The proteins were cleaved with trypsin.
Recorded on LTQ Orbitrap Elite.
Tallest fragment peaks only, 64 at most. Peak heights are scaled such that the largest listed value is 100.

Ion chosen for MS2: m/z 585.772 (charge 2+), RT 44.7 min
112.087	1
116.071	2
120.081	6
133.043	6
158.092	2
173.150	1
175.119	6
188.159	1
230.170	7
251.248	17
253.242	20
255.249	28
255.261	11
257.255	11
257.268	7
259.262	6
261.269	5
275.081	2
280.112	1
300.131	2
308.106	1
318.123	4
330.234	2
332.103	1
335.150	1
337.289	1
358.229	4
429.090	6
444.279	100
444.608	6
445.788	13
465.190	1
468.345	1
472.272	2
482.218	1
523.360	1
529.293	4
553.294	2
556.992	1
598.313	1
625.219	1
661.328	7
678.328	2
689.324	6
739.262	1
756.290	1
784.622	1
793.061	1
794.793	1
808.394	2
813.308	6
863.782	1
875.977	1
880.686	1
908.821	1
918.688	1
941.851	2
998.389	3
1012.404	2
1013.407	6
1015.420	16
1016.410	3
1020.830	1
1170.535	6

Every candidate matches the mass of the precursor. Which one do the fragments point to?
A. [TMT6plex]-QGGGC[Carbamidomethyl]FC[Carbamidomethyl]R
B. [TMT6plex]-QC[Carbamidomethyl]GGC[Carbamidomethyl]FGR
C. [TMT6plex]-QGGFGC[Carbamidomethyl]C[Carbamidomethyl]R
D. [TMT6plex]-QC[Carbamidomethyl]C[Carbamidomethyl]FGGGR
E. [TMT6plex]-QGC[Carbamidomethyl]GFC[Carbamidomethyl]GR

A.

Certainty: 0.99
Peak annotations:
175.119	y1
335.150	y2
482.218	y3
756.290	y6
813.308	y7
358.229	b1
472.272	b3
529.293	b4
689.324	b5
158.092	y1-NH3
318.123	y2-NH3
465.190	y3-NH3
625.219	y4-NH3
739.262	y6-NH3
330.234	a1
444.279	a3
661.328	a5
1170.535	precursor
275.081	internal-GGC[Carbamidomethyl]
280.112	internal-C[Carbamidomethyl]F-CO
308.106	internal-C[Carbamidomethyl]F
332.103	internal-GGGC[Carbamidomethyl]
112.087	Imm-R-NH3
120.081	Imm-F
133.043	Imm-C(cam)
230.170	cleaved tag